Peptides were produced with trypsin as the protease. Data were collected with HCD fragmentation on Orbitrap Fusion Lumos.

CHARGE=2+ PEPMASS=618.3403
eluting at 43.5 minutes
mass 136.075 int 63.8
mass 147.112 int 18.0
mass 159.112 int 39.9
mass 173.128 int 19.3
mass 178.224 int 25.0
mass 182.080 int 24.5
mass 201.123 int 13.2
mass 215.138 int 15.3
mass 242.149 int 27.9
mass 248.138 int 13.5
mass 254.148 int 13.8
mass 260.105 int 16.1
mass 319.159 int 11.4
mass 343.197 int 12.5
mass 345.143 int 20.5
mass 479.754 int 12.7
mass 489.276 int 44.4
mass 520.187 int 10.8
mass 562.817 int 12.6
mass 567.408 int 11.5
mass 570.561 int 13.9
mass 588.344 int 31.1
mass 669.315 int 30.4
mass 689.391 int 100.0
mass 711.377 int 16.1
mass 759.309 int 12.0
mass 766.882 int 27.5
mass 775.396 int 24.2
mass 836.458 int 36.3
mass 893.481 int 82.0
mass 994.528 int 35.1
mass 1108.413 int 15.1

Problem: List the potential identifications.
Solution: AGLTGFTVSNLR
Confidence in the match: high, 99%

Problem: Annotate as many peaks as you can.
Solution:
| m/z | ion |
|---|---|
| 489.28 | y4 |
| 588.34 | y5 |
| 689.39 | y6 |
| 836.46 | y7 |
| 893.48 | y8 |
| 994.53 | y9 |
| 242.15 | b3 |
| 343.20 | b4 |
| 173.13 | internal-TV-CO |
| 201.12 | internal-TV |
| 215.14 | internal-LT |

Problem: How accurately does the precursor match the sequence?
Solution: The m/z calculates to 618.3408, so the error is -0.8 ppm.

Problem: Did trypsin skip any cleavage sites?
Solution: The peptide contains none.

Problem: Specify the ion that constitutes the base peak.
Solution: m/z: 689.391 | Ion: y6 | Description: the last 6 residues (TVSNLR), charge 1+

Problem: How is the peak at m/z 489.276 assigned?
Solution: The peak at m/z 489.276 belongs to y4, i.e. the last 4 residues (SNLR), charge 1+.